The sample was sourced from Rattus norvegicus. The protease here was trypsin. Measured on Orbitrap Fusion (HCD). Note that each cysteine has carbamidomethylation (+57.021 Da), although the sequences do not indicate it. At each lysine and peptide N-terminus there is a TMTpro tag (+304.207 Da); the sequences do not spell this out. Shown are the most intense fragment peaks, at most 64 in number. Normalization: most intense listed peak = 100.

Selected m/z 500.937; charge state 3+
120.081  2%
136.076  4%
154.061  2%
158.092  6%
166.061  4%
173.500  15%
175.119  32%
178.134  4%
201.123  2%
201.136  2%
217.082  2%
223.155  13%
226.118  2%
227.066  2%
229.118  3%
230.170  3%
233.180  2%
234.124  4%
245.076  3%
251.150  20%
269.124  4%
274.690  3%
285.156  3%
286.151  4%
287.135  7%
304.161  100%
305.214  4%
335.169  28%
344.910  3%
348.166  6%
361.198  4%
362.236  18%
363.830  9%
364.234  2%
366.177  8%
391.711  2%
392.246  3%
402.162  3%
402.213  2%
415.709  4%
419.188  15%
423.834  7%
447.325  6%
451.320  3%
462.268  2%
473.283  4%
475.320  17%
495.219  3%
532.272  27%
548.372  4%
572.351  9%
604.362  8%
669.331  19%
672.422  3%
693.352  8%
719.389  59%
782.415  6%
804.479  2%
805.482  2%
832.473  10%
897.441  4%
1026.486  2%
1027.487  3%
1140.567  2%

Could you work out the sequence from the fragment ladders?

Precursor m/z 500.937 at 3+ works out to 1499.789 Da neutral mass.

For the y series, read from the C-terminus and start from water plus a proton (19.018):
y1 175.119: +156.101 = R
y2 304.161: +129.042 = E
y3 419.188: +115.027 = D
y4 532.272: +113.084 = L/I
y5 669.331: +137.059 = H
y6 782.415: +113.084 = L/I
y7 897.441: +115.026 = D
y8 1026.486: +129.045 = E
Delta mass, final y ion to intact peptide (MH+): 474.31 = a mass that would fit A + V, or G + L/I, after taking off the terminal +304.21

From a start of one proton (1.007), the b ions read from the N-terminal end:
b1 362.236: +361.229 = G with the terminal +304.21
b2 475.320: +113.084 = L/I
b3 604.362: +129.042 = E
b4 719.389: +115.027 = D
b5 832.473: +113.084 = L/I

The peptide assignment is GLEDLHLDER, for which the calculated mass is 1499.790 Da. The steps do not tell L from I, so the letters chosen there are not shown by the ladders.

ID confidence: near certain
Annotated peaks: 158.092 -> y1-NH3; 175.119 -> y1; 201.123 -> int(DL-CO); 217.082 -> int(ED-CO); 223.155 -> int(LH-CO); 227.066 -> int(ED-H2O); 229.118 -> int(DL); 245.076 -> int(ED); 251.150 -> int(LH); 286.151 -> y2-H2O; 287.135 -> y2-NH3; 304.161 -> y2; 305.214 -> intact tag; 335.169 -> y5++; 362.236 -> b1; 364.234 -> int(LHL); 366.177 -> int(DLH); 391.711 -> y6++; 402.162 -> y3-NH3; 419.188 -> y3; 447.325 -> a2; 475.320 -> b2; 495.219 -> int(EDLH); 532.272 -> y4; 604.362 -> b3; 669.331 -> y5; 719.389 -> b4; 782.415 -> y6; 804.479 -> a5; 832.473 -> b5; 897.441 -> y7; 1026.486 -> y8